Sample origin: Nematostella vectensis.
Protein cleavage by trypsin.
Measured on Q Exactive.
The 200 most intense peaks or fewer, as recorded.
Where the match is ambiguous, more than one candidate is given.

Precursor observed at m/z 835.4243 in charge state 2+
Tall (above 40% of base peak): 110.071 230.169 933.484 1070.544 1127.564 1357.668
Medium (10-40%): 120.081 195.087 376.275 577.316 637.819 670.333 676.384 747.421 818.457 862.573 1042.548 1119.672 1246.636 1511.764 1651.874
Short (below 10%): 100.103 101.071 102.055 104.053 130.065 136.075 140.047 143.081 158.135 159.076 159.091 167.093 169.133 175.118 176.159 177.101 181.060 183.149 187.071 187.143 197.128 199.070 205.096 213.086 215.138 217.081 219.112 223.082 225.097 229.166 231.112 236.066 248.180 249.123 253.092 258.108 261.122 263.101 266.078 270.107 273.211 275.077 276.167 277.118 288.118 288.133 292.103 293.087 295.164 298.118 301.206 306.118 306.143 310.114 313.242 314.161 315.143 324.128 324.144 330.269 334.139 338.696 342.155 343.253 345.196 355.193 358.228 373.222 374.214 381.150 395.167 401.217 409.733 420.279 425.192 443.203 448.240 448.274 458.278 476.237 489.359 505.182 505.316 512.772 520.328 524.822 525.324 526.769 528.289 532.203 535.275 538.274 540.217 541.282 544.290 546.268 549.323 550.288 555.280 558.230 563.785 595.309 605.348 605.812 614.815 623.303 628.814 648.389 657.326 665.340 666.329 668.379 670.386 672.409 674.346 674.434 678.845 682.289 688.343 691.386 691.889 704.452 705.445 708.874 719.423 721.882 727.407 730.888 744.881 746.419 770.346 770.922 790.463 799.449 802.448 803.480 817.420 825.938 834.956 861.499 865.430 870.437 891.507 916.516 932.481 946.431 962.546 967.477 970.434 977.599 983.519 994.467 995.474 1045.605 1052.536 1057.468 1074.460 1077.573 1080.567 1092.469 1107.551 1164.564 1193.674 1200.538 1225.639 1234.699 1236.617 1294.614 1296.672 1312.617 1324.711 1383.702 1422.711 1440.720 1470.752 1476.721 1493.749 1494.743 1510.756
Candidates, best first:
#1 (tmt)-AFEVAADHGFTIY [high]
PTMs: a TMT 6/10/11-plex tag on the N-terminus | Calculated monoisotopic mass: 1668.8351 Da | Intensity explained: 65% | Backbone bonds with an ion: 12 of 12 | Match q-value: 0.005 | Neutral mass: 1668.834 Da | Specificity: one end was not made by the enzyme
Fragment matches: 102.055 (imm. E); 110.071 (imm. H); 120.081 (imm. F); 136.075 (imm. Y); 143.081 (int(AA)); 159.076 (int(AD-CO)); 167.093 (int(HG-CO)); 177.101 (int(GF-CO)); 187.071 (int(AD)); 187.143 (int(TI-CO)); 195.087 (int(HG)); 197.128 (int(TI-H2O)); 205.096 (int(GF)); 215.138 (int(TI)); 225.097 (int(DH-CO)); 230.169 (intact tag); 231.112 (int(FT-H2O)); 249.123 (int(FT)); 253.092 (int(DH)); 258.108 (int(AAD)); 273.211 (a1); 277.118 (int(FE)); 288.133 (int(GFT-H2O)); 295.164 (y2); 301.206 (b1); 306.143 (int(GFT)); 310.114 (int(DHG)); 324.128 (int(ADH)); 342.155 (int(HGF)); 381.150 (int(ADHG)); 395.167 (int(AADH)); 420.279 (a2); 443.203 (int(HGFT)); 448.274 (b2); 526.769 (b8-H2O 2+); 549.323 (a3); 555.280 (b9-H2O 2+); 577.316 (b3); 628.814 (b10-H2O 2+); 637.819 (b10 2+); 648.389 (a4); 676.384 (b4); 688.343 (b11 2+); 719.423 (a5); 744.881 (b12 2+); 747.421 (b5); 790.463 (a6); 818.457 (b6); 933.484 (b7); 994.467 (y9); 1042.548 (a8); 1052.536 (b8-H2O); 1070.544 (b8); 1127.564 (b9); 1357.668 (b11-H2O); 1470.752 (b12-H2O)